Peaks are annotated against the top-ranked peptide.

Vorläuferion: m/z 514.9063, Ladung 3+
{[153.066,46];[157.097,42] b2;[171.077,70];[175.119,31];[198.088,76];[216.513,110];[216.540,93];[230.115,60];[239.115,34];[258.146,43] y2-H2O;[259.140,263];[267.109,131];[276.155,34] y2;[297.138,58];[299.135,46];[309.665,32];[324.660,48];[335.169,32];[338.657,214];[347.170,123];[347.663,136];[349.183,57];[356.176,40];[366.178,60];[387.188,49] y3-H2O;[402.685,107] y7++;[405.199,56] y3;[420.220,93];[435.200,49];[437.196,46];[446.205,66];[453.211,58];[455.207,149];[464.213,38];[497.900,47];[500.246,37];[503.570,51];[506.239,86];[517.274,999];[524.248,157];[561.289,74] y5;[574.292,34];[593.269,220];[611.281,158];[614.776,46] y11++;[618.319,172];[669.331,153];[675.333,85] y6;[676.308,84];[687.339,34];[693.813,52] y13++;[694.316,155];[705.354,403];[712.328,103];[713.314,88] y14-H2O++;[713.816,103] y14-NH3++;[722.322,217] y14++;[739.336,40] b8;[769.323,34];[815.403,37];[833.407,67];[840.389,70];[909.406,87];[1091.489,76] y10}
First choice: VGSAHSEAENGVEEK [high, 99%]
Molecular formula: C62H99N19O27 | Precursor mass error: +0.8 ppm | Intensity explained: 17% | Cleavages seen: 9 of 14 | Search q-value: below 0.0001 | Protein match: GRAM domain containing 2B (GRAMD2B, A0AAA9SJB7) | Precursor neutral mass: 1541.697 Da | Residues the ladder does not order: S3-A4, S6-A8, G11-V12, E14-K15
Probably co-isolated: HEVSASTQSTPASSR [z=3] - y1 175.119, b2 267.109, y3 349.183, b3 366.178, y4 420.220, b4 453.211, y5 517.274, b5 524.248, b6 611.281, y6 618.319, y7 705.354, b7 712.328, y8 833.407, b8 840.389

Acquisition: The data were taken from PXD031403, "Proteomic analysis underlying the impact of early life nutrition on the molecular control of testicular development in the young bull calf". organism=Bos taurus. The sample: material: testes parenchyma. The enzyme used for digestion was trypsin. Instrument: Q Exactive (fragmentation by HCD).